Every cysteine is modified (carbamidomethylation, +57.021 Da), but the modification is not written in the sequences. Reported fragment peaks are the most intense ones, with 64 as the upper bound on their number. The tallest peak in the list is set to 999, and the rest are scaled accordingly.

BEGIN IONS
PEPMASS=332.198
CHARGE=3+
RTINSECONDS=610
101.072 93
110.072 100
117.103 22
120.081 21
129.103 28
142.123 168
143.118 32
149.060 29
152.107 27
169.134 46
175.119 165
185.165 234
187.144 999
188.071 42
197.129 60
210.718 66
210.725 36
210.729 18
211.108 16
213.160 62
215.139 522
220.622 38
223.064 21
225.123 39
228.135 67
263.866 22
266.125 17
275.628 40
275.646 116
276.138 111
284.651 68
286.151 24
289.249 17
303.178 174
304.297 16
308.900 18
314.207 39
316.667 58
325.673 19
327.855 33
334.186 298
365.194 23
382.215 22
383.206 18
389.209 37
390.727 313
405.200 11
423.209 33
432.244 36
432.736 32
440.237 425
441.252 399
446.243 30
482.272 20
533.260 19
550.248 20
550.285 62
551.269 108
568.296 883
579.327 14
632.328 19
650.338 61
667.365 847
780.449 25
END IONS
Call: ITLVQHQR (confident, 99%)
Modifications: none
Formula: C43H75N15O12
Calculated monoisotopic mass: 993.5720 Da
Matched intensity: 85%
Bonds covered: 7 of 7
Source protein: Zinc finger protein 619 (ZNF619, Q8N2I2)
Location: 425-432
Taxon: Homo sapiens
Neutral mass: 993.572 Da
Peaks accounted for: {"101.07": "immonium Q", "110.07": "immonium H", "175.12": "y1", "185.17": "internal LV-CO", "187.14": "a2", "197.13": "b2-H2O", "213.16": "internal LV", "215.14": "b2", "220.62": "y3^2", "228.14": "internal VQ", "266.13": "internal QH", "276.14": "y4-NH3^2", "284.65": "y4^2", "286.15": "y2-NH3", "303.18": "y2", "314.21": "internal TLV", "325.67": "y5-NH3^2", "334.19": "y5^2", "365.19": "internal VQH", "382.22": "y6-NH3^2", "390.73": "y6^2", "423.21": "y3-NH3", "432.24": "y7-H2O^2", "432.74": "y7-NH3^2", "440.24": "y3", "441.25": "y7^2", "550.29": "y4-H2O", "551.27": "y4-NH3", "568.30": "y4", "650.34": "y5-NH3", "667.37": "y5", "780.45": "y6"}

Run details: The specimen is from Homo sapiens. Protease for the digest: trypsin. Tandem mass spectra were obtained by HCD.